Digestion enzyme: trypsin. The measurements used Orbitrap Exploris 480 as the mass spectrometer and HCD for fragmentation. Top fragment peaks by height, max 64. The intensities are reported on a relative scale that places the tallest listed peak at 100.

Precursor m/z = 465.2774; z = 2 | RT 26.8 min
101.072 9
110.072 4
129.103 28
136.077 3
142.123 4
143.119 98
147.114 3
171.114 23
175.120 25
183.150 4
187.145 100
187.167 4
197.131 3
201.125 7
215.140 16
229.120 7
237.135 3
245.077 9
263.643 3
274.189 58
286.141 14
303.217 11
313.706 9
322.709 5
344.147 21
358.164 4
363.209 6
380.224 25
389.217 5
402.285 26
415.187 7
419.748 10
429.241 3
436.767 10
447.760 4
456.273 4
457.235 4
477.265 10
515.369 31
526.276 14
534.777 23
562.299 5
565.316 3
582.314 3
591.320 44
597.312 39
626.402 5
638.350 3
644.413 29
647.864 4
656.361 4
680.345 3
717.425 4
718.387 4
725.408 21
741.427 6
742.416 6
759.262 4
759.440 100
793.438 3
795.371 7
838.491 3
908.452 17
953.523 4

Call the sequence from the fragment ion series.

Neutral mass 928.540 Da (precursor m/z 465.2774, 2+).

y series | from C-terminus | start H2O + H+ (19.018):
y1 175.120: +156.102 = R
y2 303.217: +128.097 = K
y3 402.285: +99.068 = V
y4 515.369: +113.084 = L/I
y5 644.413: +129.044 = E
y6 759.440: +115.027 = D
Last y -> MH+ (whole peptide): 170.11 = a gap consistent with A + V, or G + L/I

Take a proton (1.007) as the start and read the b series from the N-terminus:
b2 171.114: +170.107 = a gap consistent with A + V, or G + L/I
b3 286.141: +115.027 = D
b4 415.187: +129.046 = E

Result: <170.107>DELVKR, incomplete where a mass is shown. L is written for L/I.

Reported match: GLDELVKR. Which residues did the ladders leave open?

Gap 170.107 -> GL (170.106)
Total: 928.534 Da calculated, 928.540 Da from the precursor.

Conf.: confident, 99%
What each peak is: 143.119: a2, 171.114: b2, 175.120: y1, 201.125: internal LD-CO, 229.120: internal LD, 245.077: internal DE, 286.141: b3, 303.217: y2, 313.706: y5-H2O^2+, 322.709: y5^2+, 358.164: internal LDE, 380.224: y6^2+, 402.285: y3, 415.187: b4, 436.767: y7^2+, 456.273: prec-H2O^2+, 457.235: internal DELV, 515.369: y4, 626.402: y5-H2O, 644.413: y5, 741.427: y6-H2O, 742.416: y6-NH3, 759.440: y6